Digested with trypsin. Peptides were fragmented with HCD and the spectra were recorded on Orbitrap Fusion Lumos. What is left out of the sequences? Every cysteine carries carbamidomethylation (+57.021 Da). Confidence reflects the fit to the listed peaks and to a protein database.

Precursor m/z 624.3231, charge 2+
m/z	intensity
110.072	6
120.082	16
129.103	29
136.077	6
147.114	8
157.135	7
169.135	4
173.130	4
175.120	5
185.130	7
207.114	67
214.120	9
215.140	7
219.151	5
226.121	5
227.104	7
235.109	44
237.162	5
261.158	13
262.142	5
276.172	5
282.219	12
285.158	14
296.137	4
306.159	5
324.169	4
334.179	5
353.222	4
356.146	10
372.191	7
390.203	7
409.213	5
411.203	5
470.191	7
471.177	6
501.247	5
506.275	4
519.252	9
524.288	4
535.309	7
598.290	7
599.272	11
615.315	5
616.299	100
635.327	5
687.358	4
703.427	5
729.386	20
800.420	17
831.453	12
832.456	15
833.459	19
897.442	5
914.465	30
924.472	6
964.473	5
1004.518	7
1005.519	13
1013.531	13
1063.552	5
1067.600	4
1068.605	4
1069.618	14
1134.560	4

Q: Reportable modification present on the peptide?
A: No reportable modification.

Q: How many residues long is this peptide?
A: It contains 11 residues.

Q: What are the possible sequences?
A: SFVNALPEENK
ID confidence: firm, 99%

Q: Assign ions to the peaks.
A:
* 147.11 = y1
* 261.16 = y2
* 390.20 = y3
* 616.30 = y5
* 800.42 = y7
* 914.47 = y8
* 1013.53 = y9
* 235.11 = b2
* 334.18 = b3
* 129.10 = y1-H2O
* 372.19 = y3-H2O
* 598.29 = y5-H2O
* 599.27 = y5-NH3
* 897.44 = y8-NH3
* 501.25 = b5-H2O
* 207.11 = a2
* 615.32 = p-H2O^2+
* 157.14 = int AL-CO
* 185.13 = int AL
* 214.12 = int VN
* 227.10 = int PE
* 285.16 = int VNA
* 356.15 = int PEE
* 470.19 = int PEEN
* 120.08 = imm(F)